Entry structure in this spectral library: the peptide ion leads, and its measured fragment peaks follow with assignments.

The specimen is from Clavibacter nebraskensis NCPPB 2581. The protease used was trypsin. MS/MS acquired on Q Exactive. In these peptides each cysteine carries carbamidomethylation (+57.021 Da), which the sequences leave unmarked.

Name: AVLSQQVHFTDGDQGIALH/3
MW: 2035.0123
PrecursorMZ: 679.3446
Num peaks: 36
143.118 56 a2
156.076 62 y1
171.112 34 b2
201.122 12
210.025 42
269.161 27 y2
283.144 44
284.194 13 b3
291.043 14
322.187 13 y3-H2O
340.198 55 y3
380.162 24
444.241 35
496.299 33
581.325 72
613.340 619
681.055 155
693.370 54
707.825 53
714.386 153
764.292 64
773.327 62
810.415 116 y8
852.462 73
860.477 80
871.478 314
876.916 268 y16++
920.010 108
925.441 100 y9
933.964 120
1026.486 105 y10
1048.422 999
1079.598 130
1173.550 310 y11
1310.613 174 y12
1597.760 247
P(correct): 99%

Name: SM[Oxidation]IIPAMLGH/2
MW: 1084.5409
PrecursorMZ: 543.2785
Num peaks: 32
84.045 11
86.097 74 Imm-L/I
109.065 85
110.072 21 Imm-H
120.081 39
129.102 33
130.086 11
136.075 24
145.097 47
147.113 17
154.050 70
156.077 34 y1
160.571 15
169.097 22 int PA
176.021 27
178.055 19
181.035 30
210.025 141
213.098 86 y2
235.074 288 b2
267.120 44
284.160 43 b3-CH4SO
292.077 54
299.110 754
330.222 59
348.159 457 b3
392.301 71
526.035 119
531.101 117
625.312 999 y6
708.163 178
966.353 287
P(correct): 98%